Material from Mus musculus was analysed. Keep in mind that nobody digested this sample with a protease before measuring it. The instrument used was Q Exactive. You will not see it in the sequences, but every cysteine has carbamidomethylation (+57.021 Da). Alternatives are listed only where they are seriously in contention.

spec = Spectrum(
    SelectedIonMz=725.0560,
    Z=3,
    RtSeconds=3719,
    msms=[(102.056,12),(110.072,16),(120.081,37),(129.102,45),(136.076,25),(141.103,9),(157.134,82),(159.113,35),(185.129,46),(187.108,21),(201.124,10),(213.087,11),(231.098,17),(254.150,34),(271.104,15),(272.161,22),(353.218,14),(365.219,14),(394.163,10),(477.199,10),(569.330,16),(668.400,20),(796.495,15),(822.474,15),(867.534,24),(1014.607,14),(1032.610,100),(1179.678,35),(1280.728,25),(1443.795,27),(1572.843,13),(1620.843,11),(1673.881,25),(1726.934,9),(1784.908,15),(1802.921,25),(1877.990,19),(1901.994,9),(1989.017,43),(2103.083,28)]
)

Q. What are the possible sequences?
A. ALSVETEYTFPLTEKVKAF
Confidence: 99%

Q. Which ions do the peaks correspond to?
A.
* 102.056 = E immonium
* 120.081 = F immonium
* 136.076 = Y immonium
* 157.134 = a2
* 159.113 = int(SV-CO)
* 185.129 = b2
* 187.108 = int(SV)
* 201.124 = int(LS)
* 213.087 = int(ET-H2O)
* 231.098 = int(ET)
* 254.150 = b3-H2O
* 272.161 = b3
* 353.218 = b4-H2O
* 365.219 = y3
* 394.163 = int(TEY)
* 569.330 = int(PLTEK)
* 668.400 = int(PLTEKV)
* 822.474 = y7
* 1014.607 = y9-H2O
* 1032.610 = y9
* 1179.678 = y10
* 1280.728 = y11
* 1443.795 = y12
* 1572.843 = y13
* 1673.881 = y14
* 1784.908 = y15-H2O
* 1802.921 = y15
* 1901.994 = y16
* 1989.017 = y17

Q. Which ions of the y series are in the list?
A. y3, y7, y9, y10, y11, y12, y13, y14, y15, y16 and y17.

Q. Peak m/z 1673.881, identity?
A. m/z 1673.881 is assigned as y14, that is, the last 14 residues (TEYTFPLTEKVKAF), charge 1+.